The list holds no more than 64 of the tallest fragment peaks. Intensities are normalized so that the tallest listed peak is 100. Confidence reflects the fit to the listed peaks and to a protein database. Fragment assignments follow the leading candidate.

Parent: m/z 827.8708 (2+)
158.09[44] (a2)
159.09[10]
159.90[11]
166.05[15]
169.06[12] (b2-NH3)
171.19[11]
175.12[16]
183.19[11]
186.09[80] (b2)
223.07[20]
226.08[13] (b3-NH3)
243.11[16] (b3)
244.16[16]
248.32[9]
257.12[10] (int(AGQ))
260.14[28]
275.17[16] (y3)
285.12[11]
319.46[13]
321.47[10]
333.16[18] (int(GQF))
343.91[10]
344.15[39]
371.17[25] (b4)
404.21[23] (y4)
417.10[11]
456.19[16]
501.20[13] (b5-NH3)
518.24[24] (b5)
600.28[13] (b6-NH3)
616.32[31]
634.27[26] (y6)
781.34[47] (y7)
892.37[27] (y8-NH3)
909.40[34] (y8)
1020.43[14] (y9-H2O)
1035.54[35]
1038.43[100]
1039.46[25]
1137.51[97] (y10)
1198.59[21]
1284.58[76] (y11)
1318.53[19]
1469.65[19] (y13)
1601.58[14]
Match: NAGQFVEQFDDEGAK
Confidence: 99%
PTMs: none; Molecular formula: C71H103N19O27; Error: -0.0 ppm; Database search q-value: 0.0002; Protein's organism: Aquifex aeolicus; Neutral mass: 1653.727 Da; Specificity: one end was not made by the enzyme; Order not fixed by the main ion series: N1-A2, V6-E7, G13-K15

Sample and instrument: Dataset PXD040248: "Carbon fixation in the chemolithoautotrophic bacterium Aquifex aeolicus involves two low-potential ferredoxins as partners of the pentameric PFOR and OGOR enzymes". Origin (species): Aquifex aeolicus. Sample conditions: strain: VF5; material: cells; medium: SME mineral medium with thiosulfate under H2/CO2; time: late exponential phase; extract: total protein extract (5% SDS), S-Trap digestion. Cleavage enzyme: trypsin. Measured on Q Exactive (HCD).